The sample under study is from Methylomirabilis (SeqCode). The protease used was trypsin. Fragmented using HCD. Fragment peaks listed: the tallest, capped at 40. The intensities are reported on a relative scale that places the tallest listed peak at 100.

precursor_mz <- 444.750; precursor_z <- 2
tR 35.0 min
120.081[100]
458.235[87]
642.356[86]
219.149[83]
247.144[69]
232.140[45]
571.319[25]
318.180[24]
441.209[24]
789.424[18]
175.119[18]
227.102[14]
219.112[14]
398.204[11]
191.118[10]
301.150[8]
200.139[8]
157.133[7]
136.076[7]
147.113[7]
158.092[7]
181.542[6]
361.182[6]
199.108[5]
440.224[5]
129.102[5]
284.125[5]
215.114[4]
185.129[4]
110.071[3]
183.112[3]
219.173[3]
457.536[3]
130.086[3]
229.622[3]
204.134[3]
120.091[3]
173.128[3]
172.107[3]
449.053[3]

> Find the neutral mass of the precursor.
887.485 Da; that is (m/z − 1.00728) times 2.

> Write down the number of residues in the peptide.
8 residues in total.

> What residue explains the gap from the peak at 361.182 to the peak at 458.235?
With a residue mass of 97.053, proline (P) matches the gap of 97.053.

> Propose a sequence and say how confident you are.
VFALPEGR 99%

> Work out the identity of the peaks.
120.081: immonium F
458.235: y4
642.356: y6
219.149: a2
247.144: b2
232.140: y2
571.319: y5
318.180: b3
441.209: y4-17
789.424: y7
175.119: y1
227.102: int. PE
219.112: int. FA
191.118: int. FA-28
157.133: int. AL-28
158.092: y1-17
361.182: y3
199.108: int. PE-28
440.224: y4-18
284.125: int. PEG
215.114: y2-17
185.129: int. AL
229.622: y4^2

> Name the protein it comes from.
Methanol dehydrogenase large subunit (MxaF1) (mxaF, D5MI78, Methylomirabilis oxygeniifera), residues 594 to 601.

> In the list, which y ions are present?
y1, y2, y3, y4, y5, y6 and y7.

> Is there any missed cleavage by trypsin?
None present.

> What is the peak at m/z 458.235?
That's y4 at m/z 458.235, in other words the last 4 residues (PEGR), charge 1+.